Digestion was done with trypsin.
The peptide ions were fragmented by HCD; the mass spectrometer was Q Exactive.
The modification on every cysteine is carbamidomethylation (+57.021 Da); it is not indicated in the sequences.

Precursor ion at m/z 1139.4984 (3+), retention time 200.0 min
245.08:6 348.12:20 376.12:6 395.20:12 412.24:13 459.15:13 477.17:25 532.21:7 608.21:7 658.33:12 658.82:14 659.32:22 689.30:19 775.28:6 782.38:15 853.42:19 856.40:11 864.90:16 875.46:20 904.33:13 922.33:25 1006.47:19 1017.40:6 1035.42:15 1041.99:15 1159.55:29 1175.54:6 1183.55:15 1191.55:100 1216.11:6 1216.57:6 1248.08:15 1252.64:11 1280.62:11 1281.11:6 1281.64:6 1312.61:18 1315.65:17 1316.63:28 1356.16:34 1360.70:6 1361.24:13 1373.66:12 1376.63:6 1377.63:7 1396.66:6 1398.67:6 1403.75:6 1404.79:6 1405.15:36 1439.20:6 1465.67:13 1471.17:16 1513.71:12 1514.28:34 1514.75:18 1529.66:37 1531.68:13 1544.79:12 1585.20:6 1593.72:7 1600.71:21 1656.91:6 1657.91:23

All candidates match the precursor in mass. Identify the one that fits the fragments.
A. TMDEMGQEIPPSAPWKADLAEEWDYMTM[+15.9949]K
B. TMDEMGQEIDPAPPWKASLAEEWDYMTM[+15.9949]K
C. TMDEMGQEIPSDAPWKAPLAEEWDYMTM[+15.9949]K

Answer: C
How many b and y ions match? 12 for A, 12 for B and 17 for C.

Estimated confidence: fairly confident, 95%
Peak identities:
  1191.55 y20++
  1529.66 y12
  1405.15 y24++
  1159.55 y20-CH4SO++
  477.17 b4
  922.33 b8
  1600.71 y13
  348.12 b3
  689.30 y5
  1006.47 y16++
  1312.61 y22++
  864.90 y14++
  1035.42 b9
  1248.08 y21++
  1041.99 y17++
  904.33 b8-H2O
  1465.67 y12-CH4SO
  412.24 int. PWK
  459.15 b4-H2O
  395.20 y3
  856.40 y14-NH3++
  608.21 b5
  376.12 int. MDE
  245.08 int. DE
  1017.40 b9-H2O
  1376.63 y23++
  775.28 b7-H2O